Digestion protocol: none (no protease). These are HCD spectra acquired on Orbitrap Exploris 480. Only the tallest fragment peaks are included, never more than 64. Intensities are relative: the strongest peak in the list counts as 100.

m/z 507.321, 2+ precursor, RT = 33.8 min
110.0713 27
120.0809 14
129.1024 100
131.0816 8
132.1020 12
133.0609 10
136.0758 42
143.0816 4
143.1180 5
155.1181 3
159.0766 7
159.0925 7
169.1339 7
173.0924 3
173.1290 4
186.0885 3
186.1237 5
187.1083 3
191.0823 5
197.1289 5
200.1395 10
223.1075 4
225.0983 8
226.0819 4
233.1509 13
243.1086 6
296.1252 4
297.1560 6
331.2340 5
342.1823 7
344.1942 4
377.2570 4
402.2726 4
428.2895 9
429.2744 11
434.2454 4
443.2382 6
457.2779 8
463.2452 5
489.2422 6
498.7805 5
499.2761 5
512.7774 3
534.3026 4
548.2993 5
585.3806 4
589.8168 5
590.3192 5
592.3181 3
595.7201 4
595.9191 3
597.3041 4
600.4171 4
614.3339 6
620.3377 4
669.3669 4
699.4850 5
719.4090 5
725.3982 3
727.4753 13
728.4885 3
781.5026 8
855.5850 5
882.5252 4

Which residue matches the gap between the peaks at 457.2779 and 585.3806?
The gap equals 128.1027 and corresponds to lysine (K), which has a residue mass of 128.0950.

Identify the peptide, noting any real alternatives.
SAKGIKPVTL [99%]

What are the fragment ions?
131.0816 = a2, 132.1020 = y1, 159.0766 = b2, 233.1509 = y2, 344.1942 = b4, 428.2895 = y8++, 429.2744 = y4, 457.2779 = b5, 585.3806 = b6, 727.4753 = y7, 781.5026 = b8, 855.5850 = y8

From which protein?
4-trimethylaminobutyraldehyde dehydrogenase (ALDH9A1, P49189, Homo sapiens), residues 244 to 253.